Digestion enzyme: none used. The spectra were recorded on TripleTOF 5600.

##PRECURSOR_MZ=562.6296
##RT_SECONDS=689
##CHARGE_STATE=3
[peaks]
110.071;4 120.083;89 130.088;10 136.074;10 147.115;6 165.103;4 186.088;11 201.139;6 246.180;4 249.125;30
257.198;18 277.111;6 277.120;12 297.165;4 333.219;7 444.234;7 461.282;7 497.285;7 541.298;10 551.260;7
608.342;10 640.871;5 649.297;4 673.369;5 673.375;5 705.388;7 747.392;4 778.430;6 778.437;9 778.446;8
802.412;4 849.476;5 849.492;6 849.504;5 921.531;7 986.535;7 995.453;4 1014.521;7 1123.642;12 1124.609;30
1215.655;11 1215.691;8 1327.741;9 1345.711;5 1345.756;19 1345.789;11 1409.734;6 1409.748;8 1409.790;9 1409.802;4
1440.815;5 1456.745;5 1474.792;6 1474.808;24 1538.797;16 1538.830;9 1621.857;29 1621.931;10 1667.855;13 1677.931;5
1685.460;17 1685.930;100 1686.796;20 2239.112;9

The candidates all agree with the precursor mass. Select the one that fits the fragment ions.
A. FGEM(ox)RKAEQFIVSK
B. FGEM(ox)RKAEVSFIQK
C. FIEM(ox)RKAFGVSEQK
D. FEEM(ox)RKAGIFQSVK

D = FEEM(ox)RKAGIFQSVK. Per candidate, the matched b and y ions number 3 for A, 2 for B, 2 for C and 11 for D.

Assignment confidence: 0.99
Peak labels: F immonium (120.083), y1-NH3 (130.088), y1 (147.115), y2 (246.180), a2 (249.125), b2 (277.120), y3 (333.219), precursor-CH4SO+++ (541.298), y5 (608.342), y11++ (640.871), y12++ (705.388), y7 (778.446), y8 (849.476), y12-CH4SO (1345.756), y12 (1409.748), y13-CH4SO (1474.808), y13 (1538.797)